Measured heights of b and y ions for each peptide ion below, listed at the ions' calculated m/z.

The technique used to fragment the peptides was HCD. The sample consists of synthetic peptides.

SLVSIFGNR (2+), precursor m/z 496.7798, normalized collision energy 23
* [493.252,100] (y4)
* [693.368,91] (y6)
* [792.436,54] (y7)
* [201.123,52] (b2)
* [606.336,39] (y5)
* [396.722,37] (y7²⁺)
* [300.192,25] (b3)
* [387.224,23] (b4)
* [346.183,14] (y3)
* [500.308,12] (b5)
* [347.188,2] (y6²⁺)
* [175.119,2] (y1)
* [453.264,2] (y8²⁺)
* [303.672,2] (y5²⁺)
* [647.376,2] (b6)
* [289.162,1] (y2)

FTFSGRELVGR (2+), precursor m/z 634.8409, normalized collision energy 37
* [175.119,100] (y1)
* [249.123,83] (b2)
* [444.293,51] (y4)
* [573.336,45] (y5)
* [232.140,38] (y2)
* [510.783,33] (y9²⁺)
* [561.307,28] (y10²⁺)
* [331.209,26] (y3)
* [1094.563,24] (b10)
* [825.389,23] (b7)
* [938.473,21] (b8)
* [437.249,17] (y8²⁺)
* [696.346,17] (b6)
* [1037.542,15] (b9)
* [393.733,15] (y7²⁺)
* [873.490,6] (y8)
* [365.222,5] (y6²⁺)
* [786.458,3] (y7)
* [1121.606,2] (y10)
* [396.192,2] (b3)
* [483.224,1] (b4)
* [469.740,1] (b8²⁺)

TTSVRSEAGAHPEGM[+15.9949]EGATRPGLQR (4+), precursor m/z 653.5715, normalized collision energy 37
* [960.474,100] (b10)
* [757.873,61] (y14²⁺)
* [478.275,32] (y9²⁺)
* [570.336,30] (y5)
* [1097.533,29] (b11)
* [549.270,25] (b11²⁺)
* [505.584,24] (y14³⁺)
* [644.825,22] (y12²⁺)
* [709.346,20] (y13²⁺)
* [175.119,15] (y1)
* [889.437,15] (b9)
* [616.314,13] (y11²⁺)
* [761.379,11] (b7)
* [542.797,9] (y10²⁺)
* [890.431,8] (y17²⁺)
* [551.271,7] (y15³⁺)
* [662.318,7] (b13²⁺)
* [203.103,7] (b2)
* [690.829,5] (b14²⁺)
* [285.672,4] (y5²⁺)
* [826.402,4] (y15²⁺)
* [545.304,3] (b5)
* [857.378,3] (b17²⁺)
* [832.416,3] (b8)
* [473.283,3] (y4)
* [681.317,2] (b20³⁺)
* [764.346,2] (b15²⁺)
* [617.636,2] (y18³⁺)
* [689.661,2] (y20³⁺)
* [363.722,2] (y6²⁺)
* [597.797,2] (b12²⁺)
* [303.178,2] (y2)
* [632.336,1] (b6)
* [416.712,1] (b8²⁺)
* [449.764,1] (y8²⁺)

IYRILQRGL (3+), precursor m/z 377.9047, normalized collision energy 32
* [509.811,100] (y8²⁺)
* [699.451,15] (y6)
* [586.367,12] (y5)
* [473.283,11] (y4)
* [428.280,10] (y7²⁺)
* [546.340,6] (b4)
* [433.256,6] (b3)
* [132.102,5] (y1)
* [189.123,3] (y2)
* [345.224,3] (y3)
* [217.132,1] (b3²⁺)

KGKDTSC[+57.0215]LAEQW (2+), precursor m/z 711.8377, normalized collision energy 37
* [205.097,100] (y1)
* [961.477,99] (b9)
* [1090.520,81] (b10)
* [890.440,77] (b8)
* [777.356,54] (b7)
* [333.156,28] (y2)
* [314.219,27] (b3)
* [617.325,26] (b6)
* [1218.578,26] (b11)
* [530.293,23] (b5)
* [429.246,19] (b4)
* [445.724,17] (b8²⁺)
* [389.182,17] (b7²⁺)
* [481.242,14] (b9²⁺)
* [545.763,12] (b10²⁺)
* [186.124,10] (b2)
* [462.198,8] (y3)
* [609.793,6] (b11²⁺)
* [533.235,5] (y4)

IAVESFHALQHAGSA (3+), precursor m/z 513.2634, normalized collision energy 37
* [185.128,100] (b2)
* [442.204,62] (y5)
* [754.384,41] (y8)
* [446.225,36] (y9²⁺)
* [891.443,31] (y9)
* [177.087,24] (y2)
* [683.347,21] (y7)
* [563.275,20] (y11²⁺)
* [627.797,19] (y12²⁺)
* [677.331,16] (y13²⁺)
* [784.399,14] (b7)
* [570.263,13] (y6)
* [712.849,13] (y14²⁺)
* [855.436,12] (b8)
* [1125.544,10] (y11)
* [519.759,10] (y10²⁺)
* [305.146,8] (y4)
* [234.108,8] (y3)
* [1254.586,7] (y12)
* [1038.512,6] (y10)
* [392.703,5] (b7²⁺)
* [647.340,5] (b6)
* [284.197,3] (b3)
* [428.222,2] (b8²⁺)

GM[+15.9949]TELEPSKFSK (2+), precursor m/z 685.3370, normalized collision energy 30
* [693.393,100] (y6)
* [935.520,43] (y8)
* [1165.610,35] (y10)
* [822.436,35] (y7)
* [205.064,29] (b2)
* [1064.562,22] (y9)
* [583.309,22] (y10²⁺)
* [306.112,16] (b3)
* [234.145,14] (y2)
* [381.213,13] (y3)
* [435.154,9] (b4)
* [147.113,8] (y1)
* [677.281,6] (b6)
* [509.308,5] (y4)
* [596.340,4] (y5)
* [656.826,4] (y11²⁺)
* [548.238,4] (b5)
* [532.785,3] (y9²⁺)
* [1136.529,2] (b10)
* [1223.561,2] (b11)
* [468.263,2] (y8²⁺)
* [612.284,1] (b11²⁺)
* [861.366,1] (b8)
* [347.200,1] (y6²⁺)

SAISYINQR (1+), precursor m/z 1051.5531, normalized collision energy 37
* [175.119,100] (y1)
* [359.193,69] (b4)
* [272.160,66] (b3)
* [522.256,37] (b5)
* [303.178,37] (y2)
* [159.076,35] (b2)
* [417.220,32] (y3)